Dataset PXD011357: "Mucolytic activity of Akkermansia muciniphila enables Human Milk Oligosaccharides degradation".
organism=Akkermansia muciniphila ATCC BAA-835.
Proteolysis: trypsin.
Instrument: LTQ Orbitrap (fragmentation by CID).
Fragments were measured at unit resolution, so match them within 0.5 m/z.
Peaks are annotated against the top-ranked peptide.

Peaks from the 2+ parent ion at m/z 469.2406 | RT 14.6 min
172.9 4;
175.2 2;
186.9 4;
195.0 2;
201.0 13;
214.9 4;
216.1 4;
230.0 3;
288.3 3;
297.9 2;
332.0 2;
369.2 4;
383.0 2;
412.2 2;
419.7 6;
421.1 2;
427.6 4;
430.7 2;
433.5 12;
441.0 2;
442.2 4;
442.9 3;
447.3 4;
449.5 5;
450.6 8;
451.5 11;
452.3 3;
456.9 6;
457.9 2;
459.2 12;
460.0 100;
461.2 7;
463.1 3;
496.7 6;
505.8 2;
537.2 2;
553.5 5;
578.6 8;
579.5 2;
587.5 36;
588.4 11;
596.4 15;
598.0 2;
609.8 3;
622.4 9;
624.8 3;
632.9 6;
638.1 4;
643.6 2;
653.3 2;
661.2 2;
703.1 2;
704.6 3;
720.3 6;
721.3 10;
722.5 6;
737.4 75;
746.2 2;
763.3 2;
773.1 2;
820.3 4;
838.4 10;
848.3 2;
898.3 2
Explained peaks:
ion	m/z
y1	175.2
y3	451.5
y5	622.4
y6	737.4
y7	838.4
b2	201.0
b7	763.3
y6-NH3	720.3
a5	459.2
prec-H2O++	460.0
Likeliest peptide: VTDGNYIR
Est. probability: 99%
Other possibilities: none
PTMs: none | Chemical formula: C40H64N12O14 | Calculated mass: 936.4665 Da | Precursor mass error: +0.2 ppm | Protein match: Ribosomal protein uS12 methylthiotransferase RimO (rimO, B2ULZ9) | Protein positions: 297-304 | Taxon: Akkermansia muciniphila | Measured neutral mass: 936.467 Da | Stretches of unproven order: G4-N5, Y6-I7